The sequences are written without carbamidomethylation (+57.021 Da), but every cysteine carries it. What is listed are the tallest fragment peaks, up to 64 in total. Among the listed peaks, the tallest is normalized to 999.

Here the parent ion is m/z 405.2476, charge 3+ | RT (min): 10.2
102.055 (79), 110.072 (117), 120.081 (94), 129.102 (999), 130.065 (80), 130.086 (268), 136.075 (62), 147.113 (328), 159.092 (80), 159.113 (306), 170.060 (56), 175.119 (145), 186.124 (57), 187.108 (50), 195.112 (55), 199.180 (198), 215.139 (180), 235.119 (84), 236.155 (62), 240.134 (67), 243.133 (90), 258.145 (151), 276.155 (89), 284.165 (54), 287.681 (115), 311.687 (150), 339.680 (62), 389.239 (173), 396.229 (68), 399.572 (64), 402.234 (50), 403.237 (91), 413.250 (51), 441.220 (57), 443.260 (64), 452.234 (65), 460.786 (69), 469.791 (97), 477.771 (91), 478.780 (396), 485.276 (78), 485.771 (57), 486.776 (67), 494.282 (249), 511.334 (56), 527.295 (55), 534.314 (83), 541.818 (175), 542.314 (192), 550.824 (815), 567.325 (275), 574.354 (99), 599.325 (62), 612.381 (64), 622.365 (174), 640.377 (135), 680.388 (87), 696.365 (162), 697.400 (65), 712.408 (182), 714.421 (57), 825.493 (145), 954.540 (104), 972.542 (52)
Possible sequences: {"LLRQEGKLEK": "high"}
Chemical formula: C53H96N16O16 | Monoisotopic mass: 1212.7190 Da | Error: +1.6 ppm | Bond coverage: 8 of 9 | Order not shown by the fragments: R3-Q4
Peaks accounted for:
m/z 102.055: E immonium
m/z 129.102: y1-H2O
m/z 130.086: y1-NH3
m/z 147.113: y1
m/z 186.124: internal GK
m/z 199.180: a2
m/z 215.139: internal LE-CO
m/z 243.133: internal LE
m/z 258.145: y2-H2O
m/z 276.155: y2
m/z 287.681: y5 2+
m/z 311.687: b5-H2O 2+
m/z 389.239: y3
m/z 399.572: p-NH3 3+
m/z 413.250: b7 2+
m/z 460.786: b8-H2O 2+
m/z 469.791: b8 2+
m/z 485.276: y8-H2O 2+
m/z 485.771: y8-NH3 2+
m/z 494.282: y8 2+
m/z 511.334: b4
m/z 527.295: internal LRQE
m/z 534.314: b9 2+
m/z 541.818: y9-H2O 2+
m/z 542.314: y9-NH3 2+
m/z 550.824: y9 2+
m/z 574.354: y5
m/z 612.381: a5
m/z 622.365: b5-H2O
m/z 640.377: b5
m/z 697.400: b6
m/z 825.493: b7

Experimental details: The sample analysed here came from Homo sapiens. The sample: material: right atrium biopsy; clinical group: mitral valve regurgitation; fraction: 6. Digest: trypsin. Spectra were acquired by HCD fragmentation; the instrument was Q Exactive.